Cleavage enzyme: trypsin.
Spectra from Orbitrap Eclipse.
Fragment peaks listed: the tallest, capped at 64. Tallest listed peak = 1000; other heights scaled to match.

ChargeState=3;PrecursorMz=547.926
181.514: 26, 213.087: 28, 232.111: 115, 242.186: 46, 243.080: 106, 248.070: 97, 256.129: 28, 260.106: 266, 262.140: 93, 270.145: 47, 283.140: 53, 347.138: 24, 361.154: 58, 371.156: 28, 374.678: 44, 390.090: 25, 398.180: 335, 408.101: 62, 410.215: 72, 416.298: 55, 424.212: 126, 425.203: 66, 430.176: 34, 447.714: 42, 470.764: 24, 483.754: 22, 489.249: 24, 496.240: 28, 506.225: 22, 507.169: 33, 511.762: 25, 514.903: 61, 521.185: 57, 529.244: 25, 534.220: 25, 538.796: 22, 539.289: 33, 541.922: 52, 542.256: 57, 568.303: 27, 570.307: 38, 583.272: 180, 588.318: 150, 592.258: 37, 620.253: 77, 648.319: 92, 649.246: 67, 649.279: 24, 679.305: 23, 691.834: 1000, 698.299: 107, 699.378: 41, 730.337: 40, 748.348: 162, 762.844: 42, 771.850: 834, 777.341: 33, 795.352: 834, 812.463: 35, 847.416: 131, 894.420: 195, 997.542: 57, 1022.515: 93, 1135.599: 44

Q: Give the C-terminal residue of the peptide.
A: K, that is, lysine.

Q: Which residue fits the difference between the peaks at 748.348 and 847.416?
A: The gap comes to 99.068. The residue that fits is valine (V), residue mass 99.068.

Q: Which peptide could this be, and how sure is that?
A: VC[+57.0215]SC[+57.0215]LKVPDSAYDK
Posterior probability: 99%

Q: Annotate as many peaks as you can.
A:
| m/z | ion |
|---|---|
| 691.834 | y12++ |
| 771.850 | y13++ |
| 795.352 | y7 |
| 398.180 | y7++ |
| 260.106 | b2 |
| 894.420 | y8 |
| 583.272 | y5 |
| 748.348 | b6 |
| 847.416 | b7 |
| 424.212 | b7++ |
| 232.111 | a2 |
| 698.299 | y6 |
| 248.070 | internal C[+57.0215]S |
| 1022.515 | y9 |
| 262.140 | y2 |
| 648.319 | y11++ |
| 620.253 | b5 |
| 649.246 | internal PDSAYD |
| 425.203 | y3 |
| 408.101 | internal C[+57.0215]SC[+57.0215] |
| 514.903 | y13+++ |
| 361.154 | internal SC[+57.0215]L |
| 542.256 | parent-H2O+++ 13C |
| 521.185 | internal C[+57.0215]SC[+57.0215]L |
| 541.922 | parent-H2O+++ |
| 242.186 | internal LK |
| 1135.599 | y10 |
| 374.678 | b6++ |
| 762.844 | y13-H2O++ |
| 447.714 | y8++ |
| 730.337 | b6-H2O |
| 592.258 | a5 |
| 777.341 | y7-H2O |
| 507.169 | b4 |
| 213.087 | internal PD |
| 371.156 | internal PDSA |
| 496.240 | y4 |
| 568.303 | y10++ |
| 390.090 | internal C[+57.0215]SC[+57.0215]-H2O |
| 534.220 | internal PDSAY |
| 511.762 | y9++ |
| 489.249 | internal SC[+57.0215]LK |
| 347.138 | b3 |